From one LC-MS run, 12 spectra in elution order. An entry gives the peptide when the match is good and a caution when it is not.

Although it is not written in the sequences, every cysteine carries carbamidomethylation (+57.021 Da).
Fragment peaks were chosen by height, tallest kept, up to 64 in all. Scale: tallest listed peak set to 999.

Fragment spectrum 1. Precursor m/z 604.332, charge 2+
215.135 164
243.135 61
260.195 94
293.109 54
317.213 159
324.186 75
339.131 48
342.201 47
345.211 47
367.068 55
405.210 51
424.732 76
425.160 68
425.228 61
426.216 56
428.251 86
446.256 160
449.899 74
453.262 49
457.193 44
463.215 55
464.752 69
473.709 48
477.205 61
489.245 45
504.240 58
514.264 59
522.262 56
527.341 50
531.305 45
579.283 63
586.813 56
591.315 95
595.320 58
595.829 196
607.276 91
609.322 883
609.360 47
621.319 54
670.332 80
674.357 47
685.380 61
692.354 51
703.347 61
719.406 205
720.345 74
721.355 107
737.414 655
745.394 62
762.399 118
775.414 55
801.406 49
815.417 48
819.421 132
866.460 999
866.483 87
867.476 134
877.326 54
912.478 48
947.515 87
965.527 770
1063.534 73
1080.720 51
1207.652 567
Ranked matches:
#1 ELVEKYEGLK: secure
Mods: none
Formula: C55H90N12O18
Theoretical neutral mass: 1206.6496 Da
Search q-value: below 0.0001
Interpreted peaks:
866.460	y7
609.322	y5
965.527	y8
737.414	y6
1207.652	prec
719.406	y6-H2O
215.135	a2
446.256	y4
317.213	y3
762.399	b6
591.315	y5-H2O
260.195	y2
947.515	y8-H2O
428.251	y4-H2O
424.732	y7-H2O++
324.186	b3-H2O
243.135	b2
595.320	prec-H2O++
463.215	internal YEGL
293.109	internal YE
342.201	b3

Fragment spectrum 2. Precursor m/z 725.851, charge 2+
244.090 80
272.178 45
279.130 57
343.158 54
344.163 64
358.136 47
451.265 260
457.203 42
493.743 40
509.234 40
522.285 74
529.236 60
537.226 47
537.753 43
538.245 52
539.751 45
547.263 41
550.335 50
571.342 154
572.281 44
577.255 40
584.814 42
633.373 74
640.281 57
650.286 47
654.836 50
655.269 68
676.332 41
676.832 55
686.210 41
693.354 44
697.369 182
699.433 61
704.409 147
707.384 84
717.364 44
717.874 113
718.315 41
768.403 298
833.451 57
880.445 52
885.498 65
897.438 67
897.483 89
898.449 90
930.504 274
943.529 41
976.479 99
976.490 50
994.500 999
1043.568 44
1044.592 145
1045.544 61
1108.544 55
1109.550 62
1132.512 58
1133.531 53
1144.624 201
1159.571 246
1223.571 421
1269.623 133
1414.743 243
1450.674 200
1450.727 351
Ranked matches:
#1 VQDNPEAM(+15.99)VYLR: secure
Mods: oxidation on M8
Formula: C62H99N17O21S
Theoretical neutral mass: 1449.6922 Da
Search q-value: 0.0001
Interpreted peaks:
994.500	y8
1223.571	y10
768.403	y6
930.504	y8-CH4SO
451.265	y3
1159.571	y10-CH4SO
697.369	y5
704.409	y6-CH4SO
633.373	y5-CH4SO
1109.550	y9 isotope
833.451	y7-CH4SO
1108.544	y9
343.158	b3
550.335	y4
976.490	y8-H2O
358.136	internal QDN
537.226	b5-NH3
457.203	b4

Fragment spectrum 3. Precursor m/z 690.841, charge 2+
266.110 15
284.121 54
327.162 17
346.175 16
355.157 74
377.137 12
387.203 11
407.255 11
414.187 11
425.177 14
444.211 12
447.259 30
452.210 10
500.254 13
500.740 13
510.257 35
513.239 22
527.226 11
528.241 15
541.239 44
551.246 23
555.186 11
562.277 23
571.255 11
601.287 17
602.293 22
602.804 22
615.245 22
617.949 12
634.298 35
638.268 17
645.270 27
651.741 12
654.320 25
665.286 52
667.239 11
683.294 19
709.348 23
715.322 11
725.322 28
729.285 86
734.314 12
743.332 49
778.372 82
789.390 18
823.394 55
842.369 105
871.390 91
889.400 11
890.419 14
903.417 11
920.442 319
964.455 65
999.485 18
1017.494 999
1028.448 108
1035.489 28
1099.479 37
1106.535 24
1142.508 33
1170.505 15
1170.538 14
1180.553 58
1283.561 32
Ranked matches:
#1 LSYPPNFDATQK: secure
Mods: none
Formula: C63H93N15O20
Theoretical neutral mass: 1379.6721 Da
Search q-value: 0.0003
Interpreted peaks:
1017.494	y9
920.442	y8
1180.553	y10
823.394	y7
634.298	y11++
447.259	y4
654.320	b6-H2O
1106.535	b10
562.277	y5
709.348	y6
999.485	y9-H2O
346.175	b3-H2O
500.740	y9-NH3++
500.254	y9-H2O++
903.417	y8-NH3
452.210	y8-NH3++
Probable co-eluting peptide: DPAAWLNM(+15.99)M(+15.99)SSK, charge 2, m/z 691.81; its peaks: b3 284.121, b4 355.157, b5 541.239, y5 615.245, y6 729.285, y7 842.369, y8 1028.448, y9 1099.479

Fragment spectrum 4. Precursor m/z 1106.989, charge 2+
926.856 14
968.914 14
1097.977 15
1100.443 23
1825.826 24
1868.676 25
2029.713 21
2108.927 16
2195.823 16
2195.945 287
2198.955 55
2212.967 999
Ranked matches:
#1 QGSDGCFIQQGTLYHNEMK: uncertain
Interpreted peaks:
2212.967	prec
1825.826	y15
1097.977	prec-H2O++

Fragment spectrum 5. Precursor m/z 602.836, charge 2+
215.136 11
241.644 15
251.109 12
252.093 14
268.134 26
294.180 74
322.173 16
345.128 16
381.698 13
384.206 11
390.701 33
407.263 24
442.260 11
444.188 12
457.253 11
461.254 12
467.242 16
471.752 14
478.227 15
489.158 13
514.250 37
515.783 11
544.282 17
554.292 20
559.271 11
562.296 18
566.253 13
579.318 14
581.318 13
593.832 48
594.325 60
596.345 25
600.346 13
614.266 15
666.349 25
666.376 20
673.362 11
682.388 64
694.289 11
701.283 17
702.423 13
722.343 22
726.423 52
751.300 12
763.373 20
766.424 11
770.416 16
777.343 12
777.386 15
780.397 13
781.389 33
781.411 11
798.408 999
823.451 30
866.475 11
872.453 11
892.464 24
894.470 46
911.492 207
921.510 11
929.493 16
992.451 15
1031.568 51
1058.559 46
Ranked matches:
#1 QRPTLSDIFK: secure
Mods: none
Formula: C54H89N15O16
Theoretical neutral mass: 1203.6612 Da
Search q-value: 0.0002
Interpreted peaks:
798.408	b7
911.492	b8
294.180	y2
594.325	prec-NH3++
593.832	prec-H2O++
894.470	b8-NH3
1058.559	b9
514.250	internal PTLSD
390.701	b7-H2O++
823.451	y7
666.349	b6-NH3
596.345	b5
407.263	y3
770.416	a7
579.318	b5-NH3
780.397	b7-H2O
215.136	internal TL

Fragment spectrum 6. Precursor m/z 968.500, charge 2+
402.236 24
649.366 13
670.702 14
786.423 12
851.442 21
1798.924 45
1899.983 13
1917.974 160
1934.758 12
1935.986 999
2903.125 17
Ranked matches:
#1 HPTVTIHGIEGAFSSPGTK: probable
Mods: none
Formula: C86H134N24O27
Theoretical neutral mass: 1934.9850 Da
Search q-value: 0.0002
Interpreted peaks:
1935.986	prec
1798.924	y18
402.236	y4
851.442	y9
649.366	b6
786.423	b7

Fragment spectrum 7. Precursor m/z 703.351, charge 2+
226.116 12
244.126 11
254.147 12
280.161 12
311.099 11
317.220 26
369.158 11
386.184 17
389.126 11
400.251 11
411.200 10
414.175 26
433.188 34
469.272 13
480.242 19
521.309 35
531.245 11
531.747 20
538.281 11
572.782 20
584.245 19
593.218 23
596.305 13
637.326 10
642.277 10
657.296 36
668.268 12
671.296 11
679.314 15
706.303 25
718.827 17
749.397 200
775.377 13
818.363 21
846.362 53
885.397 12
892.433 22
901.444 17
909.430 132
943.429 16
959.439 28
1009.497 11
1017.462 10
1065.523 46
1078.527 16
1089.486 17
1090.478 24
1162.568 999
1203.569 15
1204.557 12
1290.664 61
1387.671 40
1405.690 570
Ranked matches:
#1 DKPGVCPMGFLGK: secure
Mods: only the fixed ones
Formula: C62H100N16O17S2
Theoretical neutral mass: 1404.6894 Da
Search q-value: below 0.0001
Interpreted peaks:
1162.568	y11
1405.690	prec
749.397	y7
909.430	y8
1290.664	y12
1065.523	y10
657.296	b6
521.309	y5
433.188	internal PMGF
317.220	y3
480.242	b5-NH3
1089.486	b10
885.397	b8
226.116	b2-H2O
244.126	b2
637.326	y12-NH3++
642.277	internal PGVCPM

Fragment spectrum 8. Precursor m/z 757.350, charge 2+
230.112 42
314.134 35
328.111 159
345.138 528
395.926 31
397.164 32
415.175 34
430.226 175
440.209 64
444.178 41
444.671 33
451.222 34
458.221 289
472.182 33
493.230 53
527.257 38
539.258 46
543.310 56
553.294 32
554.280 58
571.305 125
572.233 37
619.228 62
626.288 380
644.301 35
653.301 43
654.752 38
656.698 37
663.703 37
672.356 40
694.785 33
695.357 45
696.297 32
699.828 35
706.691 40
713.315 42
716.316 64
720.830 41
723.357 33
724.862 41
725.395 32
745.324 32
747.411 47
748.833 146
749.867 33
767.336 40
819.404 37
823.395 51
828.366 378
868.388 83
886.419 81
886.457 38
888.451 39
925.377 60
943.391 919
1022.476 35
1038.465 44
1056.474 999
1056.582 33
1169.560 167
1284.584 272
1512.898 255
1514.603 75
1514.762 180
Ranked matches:
#1 TQDILDAMSSNYR: secure
Mods: none
Formula: C62H100N18O24S
Theoretical neutral mass: 1512.6879 Da
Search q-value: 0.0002
Interpreted peaks:
1056.474	y9
943.391	y8
345.138	b3
626.288	y5
828.366	y7
458.221	b4
1284.584	y11
430.226	a4
1169.560	y10
328.111	b3-NH3
748.833	prec-NH3++
571.305	b5
440.209	b4-H2O
925.377	y8-H2O
554.280	b5-NH3
543.310	a5
539.258	y4
1038.465	y9-H2O
230.112	b2
553.294	b5-H2O

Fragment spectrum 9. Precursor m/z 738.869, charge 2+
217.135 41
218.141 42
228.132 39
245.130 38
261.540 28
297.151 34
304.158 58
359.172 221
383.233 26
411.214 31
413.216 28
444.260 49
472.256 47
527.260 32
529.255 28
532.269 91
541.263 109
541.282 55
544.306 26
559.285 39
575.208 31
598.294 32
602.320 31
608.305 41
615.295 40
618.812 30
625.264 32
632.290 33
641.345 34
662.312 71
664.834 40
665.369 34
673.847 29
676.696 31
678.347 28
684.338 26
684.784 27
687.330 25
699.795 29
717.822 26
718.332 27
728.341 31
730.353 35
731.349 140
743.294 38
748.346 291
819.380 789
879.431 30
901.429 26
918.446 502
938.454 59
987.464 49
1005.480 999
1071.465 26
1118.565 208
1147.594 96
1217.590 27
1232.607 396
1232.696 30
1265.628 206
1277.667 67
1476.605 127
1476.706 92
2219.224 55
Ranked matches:
#1 MINLSVADTIDER: secure
Mods: none
Formula: C61H105N17O23S
Theoretical neutral mass: 1475.7290 Da
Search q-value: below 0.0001
Interpreted peaks:
1005.480	y9
819.380	y7
918.446	y8
1232.607	y11
748.346	y6
359.172	b3
1118.565	y10
532.269	y4
304.158	y2
541.282	b5-H2O
444.260	a4
987.464	y9-H2O
472.256	b4
217.135	a2
664.834	y12-NH3++
228.132	internal IN
559.285	b5
245.130	b2
730.353	prec-NH3++
901.429	y8-NH3

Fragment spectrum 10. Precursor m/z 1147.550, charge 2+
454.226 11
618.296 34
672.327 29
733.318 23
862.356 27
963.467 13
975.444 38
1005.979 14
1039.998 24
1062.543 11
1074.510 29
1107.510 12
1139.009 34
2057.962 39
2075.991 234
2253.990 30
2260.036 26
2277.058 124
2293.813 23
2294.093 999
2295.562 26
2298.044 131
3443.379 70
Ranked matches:
#1 FAPLDQQYGSIVLEDSQNNR: probable
Mods: none
Formula: C99H152N28O35
Theoretical neutral mass: 2293.0975 Da
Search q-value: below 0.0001
Interpreted peaks:
2294.093	prec
2075.991	y18
2057.962	y18-H2O
975.444	y8
618.296	y5
672.327	b6
1074.510	y9
862.356	y7
733.318	y6
963.467	b8
1107.510	b10
454.226	internal PLDQ

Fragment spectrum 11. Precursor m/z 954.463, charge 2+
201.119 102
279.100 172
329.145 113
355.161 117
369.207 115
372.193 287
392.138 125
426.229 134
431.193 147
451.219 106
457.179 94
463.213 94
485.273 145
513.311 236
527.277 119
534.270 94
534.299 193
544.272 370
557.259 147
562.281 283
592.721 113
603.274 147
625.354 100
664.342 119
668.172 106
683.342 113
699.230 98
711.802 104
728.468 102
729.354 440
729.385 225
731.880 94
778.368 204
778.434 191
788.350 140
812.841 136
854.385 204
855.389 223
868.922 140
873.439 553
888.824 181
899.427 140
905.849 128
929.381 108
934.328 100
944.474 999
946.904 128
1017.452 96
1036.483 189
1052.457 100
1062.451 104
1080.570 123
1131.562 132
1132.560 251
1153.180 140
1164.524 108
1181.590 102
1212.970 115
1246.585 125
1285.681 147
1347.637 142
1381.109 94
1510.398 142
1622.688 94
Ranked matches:
#1 LDFSVTDWASGSEGPALR: probable
Mods: none
Formula: C84H126N22O29
Theoretical neutral mass: 1906.9061 Da
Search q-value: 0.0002
Interpreted peaks:
944.474	y10
873.439	y9
544.272	b5-H2O
562.281	b5
513.311	y5
729.385	y7
778.368	b7
557.259	y11-NH3++
355.161	internal EGPA
201.119	a2
1017.452	b9-H2O
463.213	b4

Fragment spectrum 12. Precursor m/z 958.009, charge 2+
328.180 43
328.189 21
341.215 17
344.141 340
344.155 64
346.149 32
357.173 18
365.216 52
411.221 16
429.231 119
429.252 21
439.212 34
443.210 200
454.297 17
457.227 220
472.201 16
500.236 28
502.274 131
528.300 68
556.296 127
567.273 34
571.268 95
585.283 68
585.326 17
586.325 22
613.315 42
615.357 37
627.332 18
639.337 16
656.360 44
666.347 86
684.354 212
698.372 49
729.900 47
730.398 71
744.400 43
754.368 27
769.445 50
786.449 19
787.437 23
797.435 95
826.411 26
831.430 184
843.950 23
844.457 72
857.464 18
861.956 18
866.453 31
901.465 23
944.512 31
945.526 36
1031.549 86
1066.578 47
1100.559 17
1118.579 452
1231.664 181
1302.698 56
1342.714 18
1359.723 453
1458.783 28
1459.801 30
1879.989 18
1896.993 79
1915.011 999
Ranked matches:
#1 IDDLVGALSSLSELHAFK: secure
Mods: none
Formula: C86H139N21O28
Theoretical neutral mass: 1914.0098 Da
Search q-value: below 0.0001
Interpreted peaks:
1915.011	prec
1359.723	y13
1118.579	y10
344.141	b3
457.227	b4
684.354	b7
443.210	internal DDLV
831.430	y7
1231.664	y11
502.274	y4
556.296	b5
429.231	a4
797.435	b8
666.347	b7-H2O
1031.549	y9
730.398	y14++ isotope
528.300	a5
1302.698	y12
365.216	y3
769.445	a8
729.900	y14++
1066.578	b11-H2O
656.360	a7
744.400	y6
613.315	b6
615.357	y5
439.212	b4-H2O
866.453	b9-H2O
944.512	y8
1458.783	y14
901.465	y17++
843.950	y16++
1100.559	y10-H2O
341.215	internal LVGA

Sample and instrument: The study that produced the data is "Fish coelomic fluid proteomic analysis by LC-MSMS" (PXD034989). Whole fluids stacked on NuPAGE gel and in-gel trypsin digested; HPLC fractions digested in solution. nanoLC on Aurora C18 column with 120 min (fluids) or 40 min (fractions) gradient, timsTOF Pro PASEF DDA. Digested with trypsin. Analysis was carried out on timsTOF Pro.